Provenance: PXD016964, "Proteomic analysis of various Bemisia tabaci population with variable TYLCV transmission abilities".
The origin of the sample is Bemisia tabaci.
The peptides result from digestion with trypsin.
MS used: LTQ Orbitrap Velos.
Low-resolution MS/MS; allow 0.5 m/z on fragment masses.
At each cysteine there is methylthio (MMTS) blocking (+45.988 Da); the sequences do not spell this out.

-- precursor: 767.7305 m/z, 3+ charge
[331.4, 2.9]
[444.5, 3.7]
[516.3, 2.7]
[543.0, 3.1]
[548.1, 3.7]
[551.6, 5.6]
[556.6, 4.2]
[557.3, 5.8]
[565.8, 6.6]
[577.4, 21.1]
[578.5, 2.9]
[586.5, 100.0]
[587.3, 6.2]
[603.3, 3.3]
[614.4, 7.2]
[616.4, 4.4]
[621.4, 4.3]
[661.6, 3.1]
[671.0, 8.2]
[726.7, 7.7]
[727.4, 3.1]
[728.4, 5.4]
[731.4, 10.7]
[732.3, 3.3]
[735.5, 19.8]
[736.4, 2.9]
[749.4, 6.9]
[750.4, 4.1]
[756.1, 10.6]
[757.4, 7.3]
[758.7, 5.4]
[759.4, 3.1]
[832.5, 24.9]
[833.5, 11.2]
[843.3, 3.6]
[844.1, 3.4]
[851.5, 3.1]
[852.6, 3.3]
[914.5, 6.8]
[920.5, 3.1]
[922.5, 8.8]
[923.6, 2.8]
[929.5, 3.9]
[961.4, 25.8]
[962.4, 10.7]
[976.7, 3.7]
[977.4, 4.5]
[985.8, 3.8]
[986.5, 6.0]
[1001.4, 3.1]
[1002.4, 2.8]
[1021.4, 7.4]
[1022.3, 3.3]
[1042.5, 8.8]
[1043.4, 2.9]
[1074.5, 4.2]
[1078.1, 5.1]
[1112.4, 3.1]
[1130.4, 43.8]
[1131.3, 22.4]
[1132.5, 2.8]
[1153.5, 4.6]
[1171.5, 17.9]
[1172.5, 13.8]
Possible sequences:
1. VKAVNSEGESEPLETDTAIIAK, probability 99%
Mods: none; Chemical formula: C98H165N25O38; Error: -2.2 ppm; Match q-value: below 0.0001; From protein: non-specific serine/threonine protein kinase (BEMITA_LOCUS13833, A0A9P0AP93); Observed mass: 2300.170 Da; Order not fixed by the main ion series: V1-E7, G8-E9, T17-A18
Interpreted peaks:
565.8  b11++
577.4  y11-H2O++
586.5  y11++
614.4  b12++
616.4  y6+
671.0  b13++
728.4  b7+
731.4  y7+
732.3  y7+ iso1
735.5  b14++
832.5  y8+
833.5  y8+ iso1
914.5  b9+
929.5  b18++
961.4  y9+
962.4  y9+ iso1
1001.4  b10+
1042.5  b20++
1074.5  y10+
1078.1  b21++
1130.4  b11+
1131.3  b11+ iso1
1171.5  y11+
1172.5  y11+ iso1